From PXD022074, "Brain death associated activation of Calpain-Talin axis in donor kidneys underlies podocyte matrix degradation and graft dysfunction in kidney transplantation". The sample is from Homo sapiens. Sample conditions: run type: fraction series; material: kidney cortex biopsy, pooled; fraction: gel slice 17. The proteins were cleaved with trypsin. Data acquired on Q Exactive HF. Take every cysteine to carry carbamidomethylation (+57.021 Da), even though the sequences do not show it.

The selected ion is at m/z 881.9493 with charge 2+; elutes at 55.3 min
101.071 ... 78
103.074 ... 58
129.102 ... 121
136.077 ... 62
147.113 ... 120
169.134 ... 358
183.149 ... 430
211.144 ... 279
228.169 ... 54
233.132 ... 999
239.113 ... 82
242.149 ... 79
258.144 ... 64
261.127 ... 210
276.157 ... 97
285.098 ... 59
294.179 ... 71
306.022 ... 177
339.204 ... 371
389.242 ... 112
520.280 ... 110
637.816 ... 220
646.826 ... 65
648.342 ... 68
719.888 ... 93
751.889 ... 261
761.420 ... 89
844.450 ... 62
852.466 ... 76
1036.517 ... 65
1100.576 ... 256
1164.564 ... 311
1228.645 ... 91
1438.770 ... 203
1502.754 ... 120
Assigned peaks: 147.113 [y1 +K], 276.157 [y2 +E], 389.242 [y3 +L], 520.280 [y4 +M], 648.342 [y5 +Q], 761.420 [y6 +L], 1036.517 [y8 +QM[Oxidation]], 1164.564 [y10 +GA], 646.826 [y11++ +Q], 1502.754 [y13 +PL], 751.889 [y13++], 261.127 [b2 +M[Oxidation]L], 129.102 [y1-H2O], 258.144 [y2-H2O], 1100.576 [y10-CH4SO], 637.816 [y11-H2O++], 1438.770 [y13-CH4SO], 719.888 [y13-CH4SO++], 294.179 [b3-CH4SO], 233.132 [a2], 183.149 [int. LP-CO], 211.144 [int. LP], 242.149 [int. LQ], 339.204 [int. PLQ], 101.071 [imm(Q)]
Proposed peptides:
1) M[Oxidation]LPLQGAQM[Oxidation]LQMLEK: 0.99
PTMs: oxidation on M1 and oxidation on M9
Calculated monoisotopic mass: 1761.8827 Da
Cleavages seen: 10 of 14
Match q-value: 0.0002
Source protein: Glycine N-acyltransferase (GLYAT, Q6IB77)
Protein positions: 2-16
Observed mass: 1761.884 Da
Residues whose order the peaks leave open: M1-L2, P3-L4, G6-A7, Q8-M9